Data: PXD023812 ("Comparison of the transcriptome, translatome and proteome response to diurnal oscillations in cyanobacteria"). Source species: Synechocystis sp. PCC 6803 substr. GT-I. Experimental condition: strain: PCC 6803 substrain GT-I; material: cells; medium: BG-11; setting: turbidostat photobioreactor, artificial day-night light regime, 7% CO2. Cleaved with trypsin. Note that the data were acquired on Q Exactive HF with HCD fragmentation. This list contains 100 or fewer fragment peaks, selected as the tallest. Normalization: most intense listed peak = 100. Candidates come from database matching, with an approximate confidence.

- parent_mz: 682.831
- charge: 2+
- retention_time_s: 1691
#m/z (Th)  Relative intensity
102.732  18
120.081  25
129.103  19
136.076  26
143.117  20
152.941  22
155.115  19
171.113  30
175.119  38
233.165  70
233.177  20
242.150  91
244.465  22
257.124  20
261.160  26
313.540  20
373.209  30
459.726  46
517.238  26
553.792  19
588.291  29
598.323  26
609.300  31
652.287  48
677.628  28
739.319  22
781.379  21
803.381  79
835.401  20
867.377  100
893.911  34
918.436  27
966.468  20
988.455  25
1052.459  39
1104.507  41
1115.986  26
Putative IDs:
* FLADHTNEYVR (99%)
Monoisotopic mass: 1363.6521 Da | Bond coverage: 6 of 10 | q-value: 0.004 | Species: Synechocystis sp.
Ion assignments: 175.119 y1 | 781.379 y6 | 918.436 y7 | 459.726 y7 2+ | 517.238 y8 2+ | 1104.507 y9 | 609.300 y10 2+ | 261.160 b2 | 233.165 a2 | 120.081 imm(F) | 136.076 imm(Y)